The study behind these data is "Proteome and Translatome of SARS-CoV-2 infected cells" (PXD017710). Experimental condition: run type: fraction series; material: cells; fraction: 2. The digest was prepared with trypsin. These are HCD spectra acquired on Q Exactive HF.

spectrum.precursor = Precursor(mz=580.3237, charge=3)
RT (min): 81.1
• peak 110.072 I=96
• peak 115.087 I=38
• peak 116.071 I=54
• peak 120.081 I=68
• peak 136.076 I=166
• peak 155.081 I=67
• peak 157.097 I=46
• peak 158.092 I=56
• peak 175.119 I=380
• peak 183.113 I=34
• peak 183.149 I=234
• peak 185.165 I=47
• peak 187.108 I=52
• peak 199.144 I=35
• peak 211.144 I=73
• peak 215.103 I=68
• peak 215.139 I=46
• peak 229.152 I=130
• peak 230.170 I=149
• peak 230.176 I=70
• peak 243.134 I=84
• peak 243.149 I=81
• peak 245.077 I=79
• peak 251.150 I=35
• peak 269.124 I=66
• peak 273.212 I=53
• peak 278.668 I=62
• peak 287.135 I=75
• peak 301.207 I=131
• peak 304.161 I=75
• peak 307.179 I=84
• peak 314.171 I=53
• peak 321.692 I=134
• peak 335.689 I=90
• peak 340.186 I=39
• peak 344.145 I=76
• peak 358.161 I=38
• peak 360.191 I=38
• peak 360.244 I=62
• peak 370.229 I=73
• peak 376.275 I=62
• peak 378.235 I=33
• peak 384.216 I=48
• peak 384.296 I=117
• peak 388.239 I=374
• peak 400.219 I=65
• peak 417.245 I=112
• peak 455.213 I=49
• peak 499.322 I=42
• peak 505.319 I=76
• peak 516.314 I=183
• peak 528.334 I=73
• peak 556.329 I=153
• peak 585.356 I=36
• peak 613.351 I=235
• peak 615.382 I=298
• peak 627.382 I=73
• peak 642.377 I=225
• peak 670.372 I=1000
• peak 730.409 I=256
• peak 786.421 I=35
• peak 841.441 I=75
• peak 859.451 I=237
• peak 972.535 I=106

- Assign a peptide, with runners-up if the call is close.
  [TMT6plex]-ASPAGGPLEDVVIER [99%]

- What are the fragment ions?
  155.081 int GP, 158.092 y1-NH3, 175.119 y1, 183.149 int PL-CO, 187.108 int DV-CO, 199.144 int VV, 211.144 int PL, 215.103 int DV, 215.139 int LE-CO, 230.170 cleaved tag, 243.134 int LE, 245.077 int ED, 273.212 a1, 287.135 y2-NH3, 301.207 b1, 304.161 y2, 314.171 int DVV, 340.186 int PLE, 344.145 int EDV, 358.161 int LED, 360.244 a2, 370.229 b2-H2O, 388.239 b2, 400.219 y3-NH3, 417.245 y3, 455.213 int PLED, 516.314 y4, 528.334 a4, 556.329 b4, 585.356 a5, 613.351 b5, 615.382 y5, 642.377 a6, 670.372 b6, 730.409 y6, 841.441 y7-H2O, 859.451 y7, 972.535 y8